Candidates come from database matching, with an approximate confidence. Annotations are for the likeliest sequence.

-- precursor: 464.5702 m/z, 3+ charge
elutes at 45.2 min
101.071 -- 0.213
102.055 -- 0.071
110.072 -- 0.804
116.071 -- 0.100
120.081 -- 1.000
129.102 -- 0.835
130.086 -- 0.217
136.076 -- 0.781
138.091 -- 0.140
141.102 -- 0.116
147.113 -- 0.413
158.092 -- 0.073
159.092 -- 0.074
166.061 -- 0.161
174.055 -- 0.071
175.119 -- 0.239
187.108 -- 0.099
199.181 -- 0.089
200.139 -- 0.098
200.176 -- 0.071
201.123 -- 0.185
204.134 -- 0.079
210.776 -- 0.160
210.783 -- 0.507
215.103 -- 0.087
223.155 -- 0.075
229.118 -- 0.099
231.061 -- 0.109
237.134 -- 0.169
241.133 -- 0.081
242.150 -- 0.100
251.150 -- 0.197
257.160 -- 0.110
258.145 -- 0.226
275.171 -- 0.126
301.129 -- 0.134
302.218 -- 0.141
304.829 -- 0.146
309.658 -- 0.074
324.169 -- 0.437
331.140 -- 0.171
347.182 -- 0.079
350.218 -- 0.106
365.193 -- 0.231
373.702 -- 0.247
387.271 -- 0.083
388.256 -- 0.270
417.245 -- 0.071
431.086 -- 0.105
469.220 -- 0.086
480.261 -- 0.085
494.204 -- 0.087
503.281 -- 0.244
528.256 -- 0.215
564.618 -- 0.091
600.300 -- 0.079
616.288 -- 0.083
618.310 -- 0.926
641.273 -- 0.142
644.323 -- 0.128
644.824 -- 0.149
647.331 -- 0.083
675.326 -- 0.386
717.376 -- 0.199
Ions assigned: 147.11 -> y1 | 275.17 -> y2 | 138.09 -> y2^2 | 388.26 -> y3 | 503.28 -> y4 | 618.31 -> y5 | 309.66 -> y5^2 | 717.38 -> y6 | 365.19 -> b3 | 528.26 -> b4 | 675.33 -> b5 | 129.10 -> y1-H2O | 130.09 -> y1-NH3 | 257.16 -> y2-H2O | 258.15 -> y2-NH3 | 600.30 -> y5-H2O | 347.18 -> b3-H2O | 200.14 -> a2 | 647.33 -> a5 | 187.11 -> internal-VD-CO | 201.12 -> internal-DL-CO | 215.10 -> internal-VD | 223.16 -> internal-LH-CO | 229.12 -> internal-DL | 231.06 -> internal-DD | 242.15 -> internal-LQ | 251.15 -> internal-LH | 301.13 -> internal-HY | 101.07 -> imm(Q) | 110.07 -> imm(H) | 120.08 -> imm(F) | 136.08 -> imm(Y)
Sequence: NLHYFVDDLQK
Confidence in the match: 99%
Mods: none | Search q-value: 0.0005 | Source protein: Ferredoxin--NADP reductase 2 (yumC, O05268) | Protein positions: 141-151 | Organism: Bacillus subtilis | Measured neutral mass: 1390.689 Da | Order taken from the database: N1-H3

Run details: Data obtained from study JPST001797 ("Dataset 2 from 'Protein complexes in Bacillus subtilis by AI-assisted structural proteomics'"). The sample derives from Bacillus subtilis subsp. subtilis str. 168. Sample details: strain: 168; material: cell debris (insoluble fraction); treatment: in-cell crosslinking with DSSO; fraction: SCX 14. The enzyme used for digestion was trypsin. For these measurements the instrument was Q Exactive HF.